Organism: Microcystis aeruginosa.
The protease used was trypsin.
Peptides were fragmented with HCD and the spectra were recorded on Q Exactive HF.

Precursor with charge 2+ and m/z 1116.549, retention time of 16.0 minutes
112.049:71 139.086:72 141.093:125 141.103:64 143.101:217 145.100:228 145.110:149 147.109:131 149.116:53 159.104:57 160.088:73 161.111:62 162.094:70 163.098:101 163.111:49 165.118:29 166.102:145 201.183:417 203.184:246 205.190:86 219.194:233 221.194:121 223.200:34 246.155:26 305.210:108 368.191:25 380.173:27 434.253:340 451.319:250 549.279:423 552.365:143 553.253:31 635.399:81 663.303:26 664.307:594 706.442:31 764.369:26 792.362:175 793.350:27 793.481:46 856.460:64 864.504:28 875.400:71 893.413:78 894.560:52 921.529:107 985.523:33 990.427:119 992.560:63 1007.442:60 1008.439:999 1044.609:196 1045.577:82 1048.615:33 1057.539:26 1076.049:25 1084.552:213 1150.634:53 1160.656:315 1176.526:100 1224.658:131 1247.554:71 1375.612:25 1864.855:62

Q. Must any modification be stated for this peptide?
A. Yes, an iTRAQ 8-plex tag on the N-terminus, oxidation on M14 and an iTRAQ 8-plex tag on K16.

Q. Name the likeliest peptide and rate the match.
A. (itraq8)-EDDQTDPAAGASAM(ox)TK(itraq8)
Certainty: 0.99

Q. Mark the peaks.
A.
305.21: tag ion
368.19: PAAGA internal
434.25: b1
451.32: y1
549.28: b2
552.37: y2
635.40: y3-64
664.31: b3
706.44: y4-64
764.37: a4
792.36: b4
864.50: y6-64
875.40: b5-18
893.41: b5
921.53: y7-64
985.52: y7
990.43: b6-18
992.56: y8-64
1008.44: b6
1084.55: prec-64^2
1160.66: y10-64
1176.53: b8
1224.66: y10
1247.55: b9
1375.61: b11

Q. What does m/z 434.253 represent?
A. The signal at m/z 434.253 corresponds to b1, namely the first residue (E), charge 1+.